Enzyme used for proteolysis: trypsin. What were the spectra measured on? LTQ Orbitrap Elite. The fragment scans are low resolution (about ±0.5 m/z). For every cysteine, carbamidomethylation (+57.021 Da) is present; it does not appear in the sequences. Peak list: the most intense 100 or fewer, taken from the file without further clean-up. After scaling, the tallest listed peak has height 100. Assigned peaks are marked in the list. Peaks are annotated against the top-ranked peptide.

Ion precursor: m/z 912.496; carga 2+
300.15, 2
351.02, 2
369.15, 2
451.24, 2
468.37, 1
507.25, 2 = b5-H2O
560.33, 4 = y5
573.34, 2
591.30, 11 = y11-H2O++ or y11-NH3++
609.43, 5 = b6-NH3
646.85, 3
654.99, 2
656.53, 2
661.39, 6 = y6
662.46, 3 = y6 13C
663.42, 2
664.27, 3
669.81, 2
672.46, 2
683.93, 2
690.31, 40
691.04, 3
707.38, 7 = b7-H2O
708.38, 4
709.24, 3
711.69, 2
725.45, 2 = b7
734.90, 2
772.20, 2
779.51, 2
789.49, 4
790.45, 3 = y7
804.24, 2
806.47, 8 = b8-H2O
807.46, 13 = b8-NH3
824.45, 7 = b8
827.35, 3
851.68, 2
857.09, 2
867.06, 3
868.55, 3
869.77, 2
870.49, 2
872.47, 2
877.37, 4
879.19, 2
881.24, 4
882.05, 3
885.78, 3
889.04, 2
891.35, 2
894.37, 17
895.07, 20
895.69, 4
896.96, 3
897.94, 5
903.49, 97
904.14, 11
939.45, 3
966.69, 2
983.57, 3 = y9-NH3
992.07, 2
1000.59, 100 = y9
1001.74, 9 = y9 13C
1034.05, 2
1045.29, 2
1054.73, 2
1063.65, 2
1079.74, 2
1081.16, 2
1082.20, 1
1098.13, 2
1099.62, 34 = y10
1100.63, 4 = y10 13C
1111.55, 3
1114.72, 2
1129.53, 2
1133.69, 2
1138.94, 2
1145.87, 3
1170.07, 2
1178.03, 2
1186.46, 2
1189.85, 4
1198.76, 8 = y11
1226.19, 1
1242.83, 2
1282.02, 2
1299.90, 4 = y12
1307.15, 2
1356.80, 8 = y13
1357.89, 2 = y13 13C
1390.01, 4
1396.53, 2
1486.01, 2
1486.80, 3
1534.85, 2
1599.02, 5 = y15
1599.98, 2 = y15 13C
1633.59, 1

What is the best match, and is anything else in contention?
QPLEGTVVPLETSALNR [0.99]